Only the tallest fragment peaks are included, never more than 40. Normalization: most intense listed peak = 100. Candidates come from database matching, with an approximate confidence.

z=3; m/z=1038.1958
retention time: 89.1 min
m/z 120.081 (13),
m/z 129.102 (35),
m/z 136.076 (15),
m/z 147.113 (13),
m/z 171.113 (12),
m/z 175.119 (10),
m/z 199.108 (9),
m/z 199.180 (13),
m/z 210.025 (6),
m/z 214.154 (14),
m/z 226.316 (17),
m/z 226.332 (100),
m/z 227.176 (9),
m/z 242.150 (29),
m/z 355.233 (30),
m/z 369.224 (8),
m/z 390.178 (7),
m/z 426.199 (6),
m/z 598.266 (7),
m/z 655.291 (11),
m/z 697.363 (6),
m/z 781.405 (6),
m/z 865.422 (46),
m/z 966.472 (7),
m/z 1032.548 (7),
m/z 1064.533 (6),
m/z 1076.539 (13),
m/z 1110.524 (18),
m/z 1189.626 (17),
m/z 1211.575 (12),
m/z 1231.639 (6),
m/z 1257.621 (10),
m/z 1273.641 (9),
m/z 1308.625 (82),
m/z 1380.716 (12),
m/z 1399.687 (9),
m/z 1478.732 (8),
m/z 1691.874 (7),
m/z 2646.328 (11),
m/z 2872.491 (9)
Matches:
- IIQFNPGPDKYFTLGLPTGSTPLGC[Carbamidomethyl]YQK - 0.90
Mods: carbamidomethylation on C25; Error: -2.7 ppm; Explained intensity: 60%; Measured neutral mass: 3111.566 Da; Order not shown by the fragments: F4-L14, G19-S20, P22-L23, C25-Q27
Marked peaks:
- 147.113: y1
- 598.266: y4
- 655.291: y5
- 865.422: y7
- 966.472: y8
- 1110.524: y10
- 1211.575: y11
- 1308.625: y12
- 1478.732: y14
- 227.176: b2
- 355.233: b3
- 1691.874: b15
- 129.102: y1-H2O
- 199.180: a2
- 171.113: LG internal
- 199.108: PT internal
- 214.154: IQ-CO internal
- 242.150: IQ internal
- 390.178: QFN internal
- 120.081: immonium F
- 136.076: immonium Y

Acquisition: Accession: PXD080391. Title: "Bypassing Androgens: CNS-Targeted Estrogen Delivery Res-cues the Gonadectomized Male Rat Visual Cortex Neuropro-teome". The sample analysed here came from Rattus norvegicus. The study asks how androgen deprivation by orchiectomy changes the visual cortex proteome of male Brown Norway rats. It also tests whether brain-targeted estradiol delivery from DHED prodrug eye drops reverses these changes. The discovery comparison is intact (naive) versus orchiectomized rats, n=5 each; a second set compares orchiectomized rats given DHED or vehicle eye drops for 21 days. Visual cortex homogenized in 8 M urea, reduced, alkylated, trypsin digested, C18 cleanup; nanoLC on PepMap Neo C18 with Orbitrap Exploris 480, positive mode, DDA (90 min gradient) and DIA (60 min, variable 8 m/z windows). Protein digestion was performed with trypsin. The instrument was Orbitrap Exploris 480.